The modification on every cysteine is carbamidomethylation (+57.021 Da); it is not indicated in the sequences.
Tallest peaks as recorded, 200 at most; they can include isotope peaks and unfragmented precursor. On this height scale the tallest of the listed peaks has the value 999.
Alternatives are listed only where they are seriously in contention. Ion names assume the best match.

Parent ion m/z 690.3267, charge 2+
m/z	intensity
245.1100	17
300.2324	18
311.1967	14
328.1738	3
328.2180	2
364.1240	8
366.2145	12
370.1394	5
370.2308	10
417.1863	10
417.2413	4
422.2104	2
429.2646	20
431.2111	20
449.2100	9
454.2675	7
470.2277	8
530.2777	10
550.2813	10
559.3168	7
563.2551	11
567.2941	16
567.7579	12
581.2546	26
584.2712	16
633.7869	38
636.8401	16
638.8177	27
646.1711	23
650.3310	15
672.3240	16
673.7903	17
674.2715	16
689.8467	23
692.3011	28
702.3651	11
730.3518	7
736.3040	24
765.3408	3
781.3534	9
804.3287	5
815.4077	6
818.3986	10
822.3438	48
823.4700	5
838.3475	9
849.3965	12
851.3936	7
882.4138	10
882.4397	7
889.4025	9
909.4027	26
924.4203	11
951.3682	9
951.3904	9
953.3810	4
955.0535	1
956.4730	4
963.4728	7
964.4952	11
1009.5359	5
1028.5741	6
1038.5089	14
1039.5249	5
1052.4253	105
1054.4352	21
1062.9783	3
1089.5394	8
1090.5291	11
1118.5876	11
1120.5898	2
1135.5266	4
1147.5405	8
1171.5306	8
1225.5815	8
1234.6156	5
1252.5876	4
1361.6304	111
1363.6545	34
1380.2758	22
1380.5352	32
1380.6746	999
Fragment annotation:
ion	m/z
a2	300.2324
b2-NH3	311.1967
b2	328.2180
b3	429.2646
y4	563.2551
y10²⁺	633.7869
b6	702.3651
y7-H2O	804.3287
y7	822.3438
y8	951.3904
y9	1052.4253
b9	1090.5291
Match: LK(+86.04)TEGSDLCDR (weak, 40%)
Precursor neutral mass: 1378.639 Da

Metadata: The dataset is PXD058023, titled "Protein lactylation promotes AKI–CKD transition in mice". Sample species: Mus musculus. The sample: material: kidney. Proteolysis: trypsin. These spectra were measured on timsTOF Pro. Where isotope peaks gave a fragment's charge, it was converted to its singly charged m/z.